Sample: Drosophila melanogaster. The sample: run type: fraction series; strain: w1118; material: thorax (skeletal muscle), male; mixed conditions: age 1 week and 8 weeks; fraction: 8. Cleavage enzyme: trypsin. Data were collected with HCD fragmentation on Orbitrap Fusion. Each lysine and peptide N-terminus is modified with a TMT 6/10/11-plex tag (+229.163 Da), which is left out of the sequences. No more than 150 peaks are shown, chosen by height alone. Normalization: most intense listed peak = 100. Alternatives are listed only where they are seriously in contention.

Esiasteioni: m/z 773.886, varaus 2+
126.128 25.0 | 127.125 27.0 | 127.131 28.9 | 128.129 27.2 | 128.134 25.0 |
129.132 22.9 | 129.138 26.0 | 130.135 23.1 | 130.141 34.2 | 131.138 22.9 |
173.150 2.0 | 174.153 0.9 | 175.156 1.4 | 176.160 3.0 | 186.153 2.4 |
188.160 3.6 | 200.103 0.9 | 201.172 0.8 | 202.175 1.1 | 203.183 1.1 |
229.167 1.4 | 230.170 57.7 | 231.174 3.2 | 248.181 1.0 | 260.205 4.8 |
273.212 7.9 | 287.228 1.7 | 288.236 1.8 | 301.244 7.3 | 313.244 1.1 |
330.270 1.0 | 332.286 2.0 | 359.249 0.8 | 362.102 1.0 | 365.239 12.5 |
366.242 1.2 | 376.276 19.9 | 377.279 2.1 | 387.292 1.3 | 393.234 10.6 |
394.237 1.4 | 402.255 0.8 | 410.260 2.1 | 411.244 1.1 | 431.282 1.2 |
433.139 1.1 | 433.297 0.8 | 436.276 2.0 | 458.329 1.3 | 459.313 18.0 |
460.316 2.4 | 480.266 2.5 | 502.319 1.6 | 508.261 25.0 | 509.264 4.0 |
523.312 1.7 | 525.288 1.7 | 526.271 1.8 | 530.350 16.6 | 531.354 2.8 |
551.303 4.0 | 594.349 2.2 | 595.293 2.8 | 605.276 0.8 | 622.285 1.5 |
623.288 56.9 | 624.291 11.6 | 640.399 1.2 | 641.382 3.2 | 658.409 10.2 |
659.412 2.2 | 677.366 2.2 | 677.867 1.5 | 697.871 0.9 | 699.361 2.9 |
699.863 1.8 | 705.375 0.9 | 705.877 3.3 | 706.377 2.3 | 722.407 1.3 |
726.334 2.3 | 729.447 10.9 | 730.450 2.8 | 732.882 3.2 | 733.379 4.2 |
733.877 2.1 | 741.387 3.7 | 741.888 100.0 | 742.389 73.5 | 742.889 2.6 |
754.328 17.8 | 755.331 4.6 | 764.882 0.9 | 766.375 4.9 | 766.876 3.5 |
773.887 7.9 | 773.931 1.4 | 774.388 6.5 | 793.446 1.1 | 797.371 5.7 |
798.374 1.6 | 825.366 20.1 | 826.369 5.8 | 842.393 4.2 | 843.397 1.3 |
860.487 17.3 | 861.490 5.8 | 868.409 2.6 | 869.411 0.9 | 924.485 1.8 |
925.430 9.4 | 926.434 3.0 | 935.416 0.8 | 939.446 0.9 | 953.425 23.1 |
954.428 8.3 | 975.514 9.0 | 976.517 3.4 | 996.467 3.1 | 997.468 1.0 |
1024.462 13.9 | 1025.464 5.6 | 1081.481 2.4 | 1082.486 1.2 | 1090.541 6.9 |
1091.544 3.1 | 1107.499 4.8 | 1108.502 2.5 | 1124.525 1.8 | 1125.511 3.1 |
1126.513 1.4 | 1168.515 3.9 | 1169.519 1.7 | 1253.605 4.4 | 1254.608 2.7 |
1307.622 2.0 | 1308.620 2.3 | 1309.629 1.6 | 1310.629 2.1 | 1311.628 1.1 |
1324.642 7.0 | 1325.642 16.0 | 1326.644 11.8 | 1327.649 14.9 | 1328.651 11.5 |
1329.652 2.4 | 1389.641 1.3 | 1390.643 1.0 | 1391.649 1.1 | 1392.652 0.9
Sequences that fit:
1) YDDMAQAM[Oxidation]K - 99%
Modified residues: oxidation on M8 | Elemental formula: C60[13C]8H109N13[15N]2O21S2 | Cleavages seen: 8 of 8 | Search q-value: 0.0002 | Taxon: Drosophila melanogaster | Observed mass: 1545.757 Da
Fragment ions:
741.888  prec-CH4SO²⁺
742.389  prec-CH4SO²⁺+i
230.170  tag ion
623.288  b3
130.141  tag reporter
127.131  tag reporter
128.129  tag reporter
127.125  tag reporter
129.138  tag reporter
126.128  tag reporter
508.261  b2
128.134  tag reporter
130.135  tag reporter
953.425  b6
131.138  tag reporter
129.132  tag reporter
825.366  b5
376.276  y1
459.313  y2-CH4SO
754.328  b4
860.487  y6-CH4SO
530.350  y3-CH4SO
1024.462  b7
365.239  a1
624.291  b3+i
729.447  y5-CH4SO
393.234  b1
658.409  y4-CH4SO
925.430  a6
975.514  y7-CH4SO
954.428  b6+i
773.887  prec²⁺
1090.541  y8-CH4SO
774.388  prec²⁺+i
861.490  y6-CH4SO+i
826.369  b5+i
797.371  a5
1025.464  b7+i
1107.499  b8-CH4SO
755.331  b4+i
509.264  b2+i
976.517  y7-CH4SO+i
231.174  tag ion+i
1091.544  y8-CH4SO+i
996.467  a7
926.434  a6+i
730.450  y5-CH4SO+i
595.293  a3
531.354  y3-CH4SO+i
742.889  prec-CH4SO²⁺+2i
480.266  a2
1108.502  b8-CH4SO+i
460.316  y2-CH4SO+i
726.334  a4
659.412  y4-CH4SO+i
594.349  y3
377.279  y1+i
924.485  y6
523.312  y2
798.374  a5+i
394.237  b1+i
722.407  y4
366.242  a1+i
793.446  y5
433.139  DDMA internal
997.468  a7+i
362.102  DDM internal
705.375  y4-NH3
764.882  prec-H2O²⁺
359.249  y1-NH3
605.276  b3-H2O
935.416  b6-H2O